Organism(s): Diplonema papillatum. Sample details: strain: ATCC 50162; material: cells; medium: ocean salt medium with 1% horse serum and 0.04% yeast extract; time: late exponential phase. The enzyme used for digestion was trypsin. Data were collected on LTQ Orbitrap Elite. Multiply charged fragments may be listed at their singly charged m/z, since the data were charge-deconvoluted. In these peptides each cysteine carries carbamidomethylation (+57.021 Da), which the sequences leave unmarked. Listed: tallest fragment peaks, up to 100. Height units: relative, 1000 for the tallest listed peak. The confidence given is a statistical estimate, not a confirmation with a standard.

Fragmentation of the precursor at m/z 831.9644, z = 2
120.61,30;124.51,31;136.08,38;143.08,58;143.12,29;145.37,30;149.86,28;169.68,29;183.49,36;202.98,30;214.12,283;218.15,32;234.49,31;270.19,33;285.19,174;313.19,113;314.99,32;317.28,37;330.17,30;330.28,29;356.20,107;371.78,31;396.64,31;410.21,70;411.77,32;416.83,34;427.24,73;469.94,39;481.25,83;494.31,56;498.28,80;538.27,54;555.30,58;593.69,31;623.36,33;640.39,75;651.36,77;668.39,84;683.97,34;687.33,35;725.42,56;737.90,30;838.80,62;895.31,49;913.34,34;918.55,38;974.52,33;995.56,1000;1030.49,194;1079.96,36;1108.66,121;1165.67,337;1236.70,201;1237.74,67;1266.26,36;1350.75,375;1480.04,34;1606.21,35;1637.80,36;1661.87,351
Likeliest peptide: AAAVNAGLPLYQYIAK 0.99
Calculated monoisotopic mass: 1661.9141 Da | Error: +0.1 ppm | Share of listed intensity explained: 67% | Bonds covered: 9 of 15 | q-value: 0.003 | Measured neutral mass: 1661.914 Da | Residues the ladder does not order: P9-Q12, Y13-I14, A15-K16
Peak annotations:
218.15: y2 +AK
494.31: y4 +YI
995.56: y8
1108.66: y9 +L
1165.67: y10 +G
1236.70: y11 +A
1350.75: y12 +N
725.42: y13^2 +V
143.08: b2 +AA
214.12: b3 +A
313.19: b4 +V
427.24: b5 +N
498.28: b6 +A
555.30: b7 +G
668.39: b8 +L
410.21: b5-17
481.25: b6-17
538.27: b7-17
651.36: b8-17
285.19: a4
640.39: a8
356.20: internal-AAVN
136.08: imm Y